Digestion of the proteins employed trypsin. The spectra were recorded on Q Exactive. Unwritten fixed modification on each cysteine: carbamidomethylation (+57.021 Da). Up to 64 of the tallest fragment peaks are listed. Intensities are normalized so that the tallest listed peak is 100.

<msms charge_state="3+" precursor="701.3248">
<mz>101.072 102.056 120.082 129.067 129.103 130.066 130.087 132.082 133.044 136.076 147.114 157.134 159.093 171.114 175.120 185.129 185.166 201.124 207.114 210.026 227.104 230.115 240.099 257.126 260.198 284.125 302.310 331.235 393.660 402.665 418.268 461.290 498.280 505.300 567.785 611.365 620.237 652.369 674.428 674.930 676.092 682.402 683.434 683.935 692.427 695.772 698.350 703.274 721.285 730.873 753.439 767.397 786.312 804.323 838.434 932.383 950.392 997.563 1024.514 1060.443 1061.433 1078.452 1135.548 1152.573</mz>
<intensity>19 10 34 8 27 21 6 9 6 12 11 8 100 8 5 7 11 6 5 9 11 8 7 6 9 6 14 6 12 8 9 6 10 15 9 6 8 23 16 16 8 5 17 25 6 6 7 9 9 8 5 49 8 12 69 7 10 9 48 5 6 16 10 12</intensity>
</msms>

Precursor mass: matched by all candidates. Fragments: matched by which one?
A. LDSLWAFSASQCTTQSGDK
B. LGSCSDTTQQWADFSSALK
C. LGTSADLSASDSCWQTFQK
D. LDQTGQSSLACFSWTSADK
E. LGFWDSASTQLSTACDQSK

B
How many b and y ions match? 1 for A, 15 for B, 2 for C, 1 for D and 2 for E.

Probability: 99%
Labelled peaks: 101.072 = imm(Q) | 120.082 = imm(F) | 129.103 = y1-H2O | 130.087 = y1-NH3 | 133.044 = imm(C(cam)) | 147.114 = y1 | 157.134 = internal AL-CO | 159.093 = imm(W) | 171.114 = b2 | 185.129 = internal AL | 201.124 = y4-NH3^2 | 230.115 = internal TQ | 257.126 = internal QQ | 260.198 = y2 | 331.235 = y3 | 418.268 = y4 | 505.300 = y5 | 567.785 = y10-H2O^2 | 620.237 = b6 | 652.369 = y6 | 703.274 = b7-H2O | 721.285 = b7 | 767.397 = y7 | 804.323 = b8-H2O | 838.434 = y8 | 932.383 = b9-H2O | 950.392 = b9 | 1024.514 = y9 | 1060.443 = b10-H2O | 1061.433 = b10-NH3 | 1078.452 = b10 | 1135.548 = y10-NH3 | 1152.573 = y10